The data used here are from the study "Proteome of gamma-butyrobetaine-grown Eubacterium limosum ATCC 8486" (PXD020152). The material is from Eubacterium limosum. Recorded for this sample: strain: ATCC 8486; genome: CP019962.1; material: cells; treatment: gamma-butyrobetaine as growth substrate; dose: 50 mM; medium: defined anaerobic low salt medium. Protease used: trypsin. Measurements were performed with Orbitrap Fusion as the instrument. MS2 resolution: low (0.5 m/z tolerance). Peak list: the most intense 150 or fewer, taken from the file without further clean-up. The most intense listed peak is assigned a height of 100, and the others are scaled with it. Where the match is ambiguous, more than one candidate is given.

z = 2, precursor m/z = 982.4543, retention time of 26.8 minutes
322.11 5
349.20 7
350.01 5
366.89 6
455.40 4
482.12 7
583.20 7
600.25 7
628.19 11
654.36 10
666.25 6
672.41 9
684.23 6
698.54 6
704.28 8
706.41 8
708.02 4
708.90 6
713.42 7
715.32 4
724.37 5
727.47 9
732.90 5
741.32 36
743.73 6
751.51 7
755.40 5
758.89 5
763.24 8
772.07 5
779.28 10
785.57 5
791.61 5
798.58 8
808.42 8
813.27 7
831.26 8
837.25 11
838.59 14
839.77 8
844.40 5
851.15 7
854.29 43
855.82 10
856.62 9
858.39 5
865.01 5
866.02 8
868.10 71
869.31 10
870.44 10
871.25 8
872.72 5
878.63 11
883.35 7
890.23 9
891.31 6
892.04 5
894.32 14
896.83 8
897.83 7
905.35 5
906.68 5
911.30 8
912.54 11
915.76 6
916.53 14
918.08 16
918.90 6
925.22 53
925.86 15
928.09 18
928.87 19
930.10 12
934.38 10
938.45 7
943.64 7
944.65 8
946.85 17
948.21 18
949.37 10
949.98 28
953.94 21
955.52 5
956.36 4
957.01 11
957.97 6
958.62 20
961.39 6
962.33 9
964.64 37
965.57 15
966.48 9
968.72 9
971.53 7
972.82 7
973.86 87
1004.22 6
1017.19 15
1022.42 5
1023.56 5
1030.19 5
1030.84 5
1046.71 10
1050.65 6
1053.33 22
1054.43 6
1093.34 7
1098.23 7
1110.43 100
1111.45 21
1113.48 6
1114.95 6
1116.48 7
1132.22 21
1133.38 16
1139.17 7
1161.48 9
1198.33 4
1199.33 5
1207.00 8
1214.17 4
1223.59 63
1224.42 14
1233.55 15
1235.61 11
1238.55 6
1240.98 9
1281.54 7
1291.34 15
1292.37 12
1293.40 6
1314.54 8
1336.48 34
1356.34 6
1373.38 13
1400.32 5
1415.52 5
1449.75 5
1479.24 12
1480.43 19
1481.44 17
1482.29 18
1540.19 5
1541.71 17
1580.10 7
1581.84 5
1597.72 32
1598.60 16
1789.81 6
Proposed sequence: DNHGGFIIGGQNYGQGSSR, probability 0.99
Modifications: none; Chemical formula: C82H122N28O29; Calculated mass: 1962.8933 Da; Error: +0.4 ppm; Bonds covered: 9 of 18; Observed mass: 1962.894 Da
Explained peaks:
349.20  y3 +SSR
1053.33  y10
1110.43  y11 +G
1223.59  y12 +I
1336.48  y13 +I
1597.72  y16 +GGF
925.22  y18^2 +NH
628.19  b6
741.32  b7 +I
854.29  b8 +I
911.30  b9 +G
1373.38  b13
808.42  b16^2 +GQG
1789.81  b18 +SS
1093.34  y11-17
724.37  b7-17
837.25  b8-17
894.32  b9-17
1541.71  b15-17
600.25  a6
868.10  y17^2 or y8
1054.43  y10+i
1111.45  y11+i
1224.42  y12+i